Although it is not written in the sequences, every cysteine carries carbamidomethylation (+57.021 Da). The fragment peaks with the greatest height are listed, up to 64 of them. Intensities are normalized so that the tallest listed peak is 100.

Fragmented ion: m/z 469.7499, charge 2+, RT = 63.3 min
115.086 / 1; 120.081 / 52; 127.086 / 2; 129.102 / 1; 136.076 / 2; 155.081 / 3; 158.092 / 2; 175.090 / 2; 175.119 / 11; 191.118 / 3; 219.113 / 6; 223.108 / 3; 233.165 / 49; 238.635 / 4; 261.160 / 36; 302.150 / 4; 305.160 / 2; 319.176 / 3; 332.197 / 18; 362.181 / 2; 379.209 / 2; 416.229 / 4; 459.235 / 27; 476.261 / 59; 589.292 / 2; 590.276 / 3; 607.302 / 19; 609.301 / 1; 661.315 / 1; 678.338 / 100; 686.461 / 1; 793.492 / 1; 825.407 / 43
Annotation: {"678.338": "y6", "476.261": "y4", "120.081": "F immonium", "233.165": "a2", "825.407": "y7", "261.160": "b2", "459.235": "y4-NH3", "607.302": "y5", "332.197": "b3", "175.119": "y1", "219.113": "internal FA", "238.635": "y4²⁺", "302.150": "internal PGF", "590.276": "y5-NH3", "191.118": "internal FA-CO", "155.081": "internal PG", "379.209": "y3", "305.160": "y2-NH3", "362.181": "y3-NH3", "158.092": "y1-NH3", "127.086": "internal PG-CO", "661.315": "y6-NH3"}
Suggested sequence: IFAMPGFR, 0.99
Mods: none
Calculated mass: 937.4844 Da
Bond coverage: 6 of 7
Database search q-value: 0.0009
From protein: threonine-phosphate decarboxylase (GQ588_08405, A0A857DJI5)
Species: Dehalobacter restrictus
Precursor neutral mass: 937.485 Da

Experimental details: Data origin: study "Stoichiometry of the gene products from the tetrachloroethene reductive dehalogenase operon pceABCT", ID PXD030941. This sample is of Dehalobacter restrictus origin. The digestion used trypsin. For these measurements the instrument was Orbitrap Exploris 480 and fragmentation was done by HCD.